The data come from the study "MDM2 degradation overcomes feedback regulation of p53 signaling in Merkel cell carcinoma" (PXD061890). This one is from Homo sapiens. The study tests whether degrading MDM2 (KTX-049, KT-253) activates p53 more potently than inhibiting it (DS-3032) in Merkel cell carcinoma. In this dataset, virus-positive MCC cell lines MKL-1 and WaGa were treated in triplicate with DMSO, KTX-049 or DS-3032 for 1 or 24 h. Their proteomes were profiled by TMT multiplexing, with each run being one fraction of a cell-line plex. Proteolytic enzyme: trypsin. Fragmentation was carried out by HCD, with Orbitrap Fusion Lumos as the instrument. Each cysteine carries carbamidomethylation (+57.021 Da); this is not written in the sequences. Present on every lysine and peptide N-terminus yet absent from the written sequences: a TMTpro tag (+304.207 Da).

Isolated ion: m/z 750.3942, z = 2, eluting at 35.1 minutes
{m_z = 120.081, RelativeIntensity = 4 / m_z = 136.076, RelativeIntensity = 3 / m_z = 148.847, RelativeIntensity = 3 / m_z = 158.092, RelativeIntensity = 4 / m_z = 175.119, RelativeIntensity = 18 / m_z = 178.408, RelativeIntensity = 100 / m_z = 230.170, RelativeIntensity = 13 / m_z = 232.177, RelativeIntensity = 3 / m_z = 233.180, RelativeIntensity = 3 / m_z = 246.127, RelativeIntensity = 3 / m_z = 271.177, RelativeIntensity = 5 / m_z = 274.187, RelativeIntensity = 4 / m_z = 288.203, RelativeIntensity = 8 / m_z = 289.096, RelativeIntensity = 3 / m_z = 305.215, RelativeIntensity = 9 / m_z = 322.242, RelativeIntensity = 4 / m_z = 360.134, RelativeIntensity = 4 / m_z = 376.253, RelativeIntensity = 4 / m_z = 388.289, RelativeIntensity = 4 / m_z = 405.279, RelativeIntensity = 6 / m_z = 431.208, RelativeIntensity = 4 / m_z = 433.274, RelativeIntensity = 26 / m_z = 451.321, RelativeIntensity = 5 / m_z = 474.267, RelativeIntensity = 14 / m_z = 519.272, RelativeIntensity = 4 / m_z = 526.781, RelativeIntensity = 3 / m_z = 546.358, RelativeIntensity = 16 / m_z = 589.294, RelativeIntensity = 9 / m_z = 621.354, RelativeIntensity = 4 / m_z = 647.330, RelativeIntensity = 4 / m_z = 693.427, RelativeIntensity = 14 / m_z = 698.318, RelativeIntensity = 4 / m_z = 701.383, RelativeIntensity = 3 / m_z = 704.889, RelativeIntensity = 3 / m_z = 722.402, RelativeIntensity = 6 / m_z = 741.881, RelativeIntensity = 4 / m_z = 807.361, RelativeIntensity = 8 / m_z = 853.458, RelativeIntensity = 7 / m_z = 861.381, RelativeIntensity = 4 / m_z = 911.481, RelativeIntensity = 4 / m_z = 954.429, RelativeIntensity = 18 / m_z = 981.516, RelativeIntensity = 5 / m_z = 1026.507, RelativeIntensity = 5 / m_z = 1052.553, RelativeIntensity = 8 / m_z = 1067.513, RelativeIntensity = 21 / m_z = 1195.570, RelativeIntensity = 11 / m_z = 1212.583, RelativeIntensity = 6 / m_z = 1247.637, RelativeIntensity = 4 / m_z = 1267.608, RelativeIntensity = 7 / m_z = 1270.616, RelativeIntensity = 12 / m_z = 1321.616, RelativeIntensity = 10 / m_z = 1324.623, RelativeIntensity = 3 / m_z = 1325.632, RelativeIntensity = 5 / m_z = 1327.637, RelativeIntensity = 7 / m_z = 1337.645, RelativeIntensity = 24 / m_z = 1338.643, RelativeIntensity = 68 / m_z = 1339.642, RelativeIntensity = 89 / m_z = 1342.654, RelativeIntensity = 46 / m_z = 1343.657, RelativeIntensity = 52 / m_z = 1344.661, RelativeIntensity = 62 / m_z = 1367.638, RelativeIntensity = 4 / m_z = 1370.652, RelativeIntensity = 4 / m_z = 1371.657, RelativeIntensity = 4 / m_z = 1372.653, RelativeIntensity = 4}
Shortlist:
1. QIFCQACLR (confidence 0.99)
Mods: only the fixed ones
Precursor error: +1.9 ppm
Matched intensity: 24%
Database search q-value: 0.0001
Protein: E3 ubiquitin-protein ligase UBR1 (UBR1, Q8IWV7)
Protein positions: 333-341
Measured neutral mass: 1498.774 Da
Order not shown by the fragments: none
Peak labels:
ion	m/z
b1	433.27
y8	1067.51
y1	175.12
y7	954.43
b2	546.36
b3	693.43
intact tag	305.22
b6	1052.55
y6	807.36
y2	288.20
b4	853.46
b7	1212.58
a1	405.28
y2-17	271.18
b5	981.52
y4	519.27
internal-CQA	360.13
y5	647.33
y1-17	158.09
Imm-F	120.08
y3-17	431.21
precursor-17(2+)	741.88